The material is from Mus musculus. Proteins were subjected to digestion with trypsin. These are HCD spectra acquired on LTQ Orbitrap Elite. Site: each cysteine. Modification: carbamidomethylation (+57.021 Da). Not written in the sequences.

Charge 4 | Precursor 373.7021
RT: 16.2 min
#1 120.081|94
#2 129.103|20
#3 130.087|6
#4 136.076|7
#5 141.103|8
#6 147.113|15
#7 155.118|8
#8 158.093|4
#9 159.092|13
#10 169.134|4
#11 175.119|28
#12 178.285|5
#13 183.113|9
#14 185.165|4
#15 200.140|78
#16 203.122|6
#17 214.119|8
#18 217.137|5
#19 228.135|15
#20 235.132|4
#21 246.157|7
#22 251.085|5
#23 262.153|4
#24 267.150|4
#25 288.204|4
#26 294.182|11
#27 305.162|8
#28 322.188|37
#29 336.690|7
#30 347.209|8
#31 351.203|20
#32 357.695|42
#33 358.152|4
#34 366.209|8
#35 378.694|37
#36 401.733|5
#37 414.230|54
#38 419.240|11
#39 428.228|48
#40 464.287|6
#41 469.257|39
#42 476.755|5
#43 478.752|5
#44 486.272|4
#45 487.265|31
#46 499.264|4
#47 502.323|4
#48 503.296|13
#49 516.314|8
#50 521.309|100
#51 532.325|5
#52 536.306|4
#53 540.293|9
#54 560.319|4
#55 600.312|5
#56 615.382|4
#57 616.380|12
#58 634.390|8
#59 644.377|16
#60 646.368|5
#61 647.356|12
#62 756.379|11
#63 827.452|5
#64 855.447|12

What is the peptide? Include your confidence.
IYRHEGVPAFFR [confident, 99%]

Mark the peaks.
175.119 → y1
322.188 → y2
469.257 → y3
235.132 → y3 2+
540.293 → y4
756.379 → b6
378.694 → b6 2+
855.447 → b7
428.228 → b7 2+
476.755 → b8 2+
158.093 → y1-NH3
305.162 → y2-NH3
827.452 → a7
120.081 → imm F
136.076 → imm Y

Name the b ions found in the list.
b6, b7 and b8.